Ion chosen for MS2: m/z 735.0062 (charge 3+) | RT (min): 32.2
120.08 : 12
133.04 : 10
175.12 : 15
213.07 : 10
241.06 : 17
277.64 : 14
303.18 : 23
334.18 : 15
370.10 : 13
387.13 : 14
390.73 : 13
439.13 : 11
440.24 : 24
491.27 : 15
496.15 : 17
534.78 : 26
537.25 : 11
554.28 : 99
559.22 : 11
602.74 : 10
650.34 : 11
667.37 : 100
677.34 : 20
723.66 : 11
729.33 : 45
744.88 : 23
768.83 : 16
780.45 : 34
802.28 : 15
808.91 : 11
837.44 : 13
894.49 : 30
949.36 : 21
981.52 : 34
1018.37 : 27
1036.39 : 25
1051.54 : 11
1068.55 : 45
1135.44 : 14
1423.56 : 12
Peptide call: C[+39.9949]PEC[+57.0215]GKSFSVSSNLINHQR (likely, 75%) / other (unlikely, 25%)
Neutral mass: 2201.997 Da
Interpreted peaks:
- 120.08: imm. F
- 133.04: imm. C(cam)
- 175.12: y_1
- 213.07: a_2
- 241.06: b_2
- 277.64: y_4^2+
- 303.18: y_2
- 334.18: y_5^2+
- 370.10: b_3
- 387.13: int. PEC[+57.0215]
- 390.73: y_6^2+
- 440.24: y_3
- 491.27: y_8^2+
- 534.78: y_9^2+
- 537.25: y_4-NH3
- 554.28: y_4
- 559.22: b_10-H2O^2+
- 602.74: b_11-H2O^2+
- 650.34: y_5-NH3
- 667.37: y_5
- 729.33: precursor-NH3^3+
- 744.88: y_13^2+
- 768.83: b_14^2+
- 780.45: y_6
- 802.28: b_7
- 837.44: y_15^2+
- 894.49: y_7
- 949.36: b_8
- 981.52: y_8
- 1018.37: b_9-H2O
- 1036.39: b_9
- 1051.54: y_9-NH3
- 1068.55: y_9
- 1135.44: b_10
- 1423.56: b_13

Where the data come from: Conditions of this sample: run type: standard; material: synthetic tryptic peptide pool. Instrument and fragmentation method: Orbitrap Fusion ETD, HCD. Material: synthetic peptides.